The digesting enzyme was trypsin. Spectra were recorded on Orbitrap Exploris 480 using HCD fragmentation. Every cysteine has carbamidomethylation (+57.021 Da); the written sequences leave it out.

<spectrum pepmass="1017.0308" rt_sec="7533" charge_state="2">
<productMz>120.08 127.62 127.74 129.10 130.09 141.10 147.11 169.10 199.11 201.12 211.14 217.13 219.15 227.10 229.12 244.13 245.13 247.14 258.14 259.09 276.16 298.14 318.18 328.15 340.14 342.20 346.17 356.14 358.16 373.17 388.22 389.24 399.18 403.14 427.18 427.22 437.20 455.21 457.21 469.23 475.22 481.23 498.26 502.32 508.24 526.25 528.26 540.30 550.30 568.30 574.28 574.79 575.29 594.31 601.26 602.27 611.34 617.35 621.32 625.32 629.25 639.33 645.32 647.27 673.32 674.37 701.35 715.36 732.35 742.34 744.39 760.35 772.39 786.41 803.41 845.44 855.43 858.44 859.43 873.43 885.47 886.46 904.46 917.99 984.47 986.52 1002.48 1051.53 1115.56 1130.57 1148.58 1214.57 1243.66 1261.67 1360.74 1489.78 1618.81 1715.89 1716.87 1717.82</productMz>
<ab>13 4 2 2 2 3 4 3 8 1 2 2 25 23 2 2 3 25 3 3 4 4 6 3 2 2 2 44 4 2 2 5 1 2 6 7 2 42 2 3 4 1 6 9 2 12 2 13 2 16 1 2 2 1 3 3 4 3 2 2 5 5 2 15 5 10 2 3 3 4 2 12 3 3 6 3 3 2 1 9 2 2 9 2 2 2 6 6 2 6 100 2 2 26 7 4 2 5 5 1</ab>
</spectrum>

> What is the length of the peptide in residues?
Length: 18 residues.

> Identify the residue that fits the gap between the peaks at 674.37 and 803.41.
The spacing comes out at 129.04. That corresponds to glutamate (E), residue mass 129.04.

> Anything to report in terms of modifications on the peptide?
None to report.

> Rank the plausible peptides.
FVAPEEVLPFTEGDILEK 99%

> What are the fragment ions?
* 120.08 = imm(F)
* 129.10 = y1-H2O
* 130.09 = y1-NH3
* 141.10 = int AP-CO
* 147.11 = y1
* 169.10 = int AP
* 199.11 = int PE-CO
* 201.12 = int EV-CO
* 211.14 = int LP
* 217.13 = int PF-CO
* 219.15 = a2
* 227.10 = int PE
* 229.12 = int EV
* 245.13 = int PF
* 247.14 = b2
* 258.14 = y2-H2O
* 259.09 = int EE
* 276.16 = y2
* 298.14 = int APE
* 318.18 = b3
* 342.20 = int EVL
* 356.14 = int PEE
* 358.16 = int EEV
* 389.24 = y3
* 403.14 = int TEGD
* 427.18 = int APEE
* 455.21 = int PEEV
* 475.22 = int PFTE
* 502.32 = y4
* 568.30 = int PEEVL
* 574.79 = y10²⁺
* 575.29 = y10²⁺ 13C
* 617.35 = y5
* 645.32 = a6
* 647.27 = int PFTEGD
* 673.32 = b6
* 674.37 = y6
* 744.39 = a7
* 772.39 = b7
* 803.41 = y7
* 858.44 = y15²⁺
* 885.47 = b8
* 904.46 = y8
* 1051.53 = y9
* 1130.57 = y10-H2O
* 1148.58 = y10
* 1243.66 = y11-H2O
* 1261.67 = y11
* 1360.74 = y12
* 1489.78 = y13
* 1618.81 = y14

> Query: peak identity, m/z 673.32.
It is b6 at m/z 673.32: the first 6 residues (FVAPEE), charge 1+.

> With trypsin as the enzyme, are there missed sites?
Zero missed sites.

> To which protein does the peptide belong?
Translation initiation factor eIF2B subunit beta (Eif2b2, Q99LD9), residues 288 to 305.